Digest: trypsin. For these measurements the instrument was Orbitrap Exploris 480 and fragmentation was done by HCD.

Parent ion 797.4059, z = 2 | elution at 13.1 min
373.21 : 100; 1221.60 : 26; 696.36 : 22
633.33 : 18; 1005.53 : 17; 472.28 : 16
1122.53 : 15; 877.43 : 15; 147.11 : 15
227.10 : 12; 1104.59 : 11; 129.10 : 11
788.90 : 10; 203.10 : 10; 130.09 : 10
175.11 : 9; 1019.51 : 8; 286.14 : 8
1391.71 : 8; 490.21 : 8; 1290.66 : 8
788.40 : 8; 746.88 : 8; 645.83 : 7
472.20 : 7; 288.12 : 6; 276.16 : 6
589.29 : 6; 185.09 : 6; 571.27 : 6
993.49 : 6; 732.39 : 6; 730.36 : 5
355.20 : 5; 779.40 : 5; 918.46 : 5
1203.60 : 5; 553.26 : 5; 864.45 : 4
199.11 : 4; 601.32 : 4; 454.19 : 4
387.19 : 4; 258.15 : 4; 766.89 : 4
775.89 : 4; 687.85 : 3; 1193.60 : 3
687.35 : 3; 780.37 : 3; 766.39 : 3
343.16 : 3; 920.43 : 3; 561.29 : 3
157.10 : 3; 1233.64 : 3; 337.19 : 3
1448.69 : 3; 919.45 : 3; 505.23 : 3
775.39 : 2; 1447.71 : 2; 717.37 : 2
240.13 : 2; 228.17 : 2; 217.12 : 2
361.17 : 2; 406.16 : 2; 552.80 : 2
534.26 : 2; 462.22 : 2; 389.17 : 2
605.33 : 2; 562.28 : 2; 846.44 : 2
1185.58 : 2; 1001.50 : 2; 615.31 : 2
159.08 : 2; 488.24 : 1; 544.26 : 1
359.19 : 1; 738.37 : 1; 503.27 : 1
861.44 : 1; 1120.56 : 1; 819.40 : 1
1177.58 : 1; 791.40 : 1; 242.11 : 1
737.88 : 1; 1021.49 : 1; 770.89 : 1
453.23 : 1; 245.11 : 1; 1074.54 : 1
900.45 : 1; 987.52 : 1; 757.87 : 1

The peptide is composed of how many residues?
Residue count: 14.

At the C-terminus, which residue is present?
Lysine [K].

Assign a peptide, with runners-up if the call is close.
#1 TTTGEVKFEEVPEK - confident, 99%

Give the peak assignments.
| m/z | ion |
|---|---|
| 129.10 | y1-H2O |
| 130.09 | y1-NH3 |
| 147.11 | y1 |
| 159.08 | int TG |
| 175.11 | a2 |
| 185.09 | b2-H2O |
| 199.11 | int PE-CO |
| 203.10 | b2 |
| 227.10 | int PE |
| 228.17 | int VK |
| 258.15 | y2-H2O |
| 276.16 | y2 |
| 286.14 | b3-H2O |
| 288.12 | int TGE |
| 343.16 | b4-H2O |
| 355.20 | y3-H2O |
| 359.19 | b7^2 |
| 361.17 | b4 |
| 373.21 | y3 |
| 387.19 | int TGEV |
| 389.17 | int TTGE |
| 406.16 | int FEE |
| 462.22 | a5 |
| 472.20 | b5-H2O |
| 472.28 | y4 |
| 488.24 | b9-H2O^2 |
| 490.21 | b5 |
| 503.27 | y8^2 |
| 505.23 | int FEEV |
| 534.26 | int KFEE |
| 552.80 | y9^2 |
| 553.26 | b10-NH3^2 |
| 561.29 | a6 |
| 571.27 | b6-H2O |
| 589.29 | b6 |
| 601.32 | y5 |
| 645.83 | y11^2 |
| 687.35 | y12-H2O^2 |
| 687.85 | y12-H2O^2+i |
| 696.36 | y12^2 |
| 717.37 | b7 |
| 730.36 | y6 |
| 737.88 | y13-H2O^2 |
| 738.37 | y13-NH3^2 |
| 746.88 | y13^2 |
| 788.40 | p-H2O^2 |
| 788.90 | p-H2O^2+i |
| 846.44 | b8-H2O |
| 864.45 | b8 |
| 877.43 | y7 |
| 987.52 | y8-H2O |
| 993.49 | b9 |
| 1005.53 | y8 |
| 1104.59 | y9 |
| 1122.53 | b10 |
| 1193.60 | a11 |
| 1203.60 | b11-H2O |
| 1221.60 | b11 |
| 1233.64 | y10 |
| 1290.66 | y11 |
| 1391.71 | y12 |
| 1447.71 | b13 |

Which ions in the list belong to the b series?
b2, b4, b5, b6, b7, b8, b9, b10, b11 and b13.

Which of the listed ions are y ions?
y1, y2, y3, y4, y5, y6, y7, y8, y9, y10, y11, y12 and y13.

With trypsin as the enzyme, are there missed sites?
1 in total, after K7.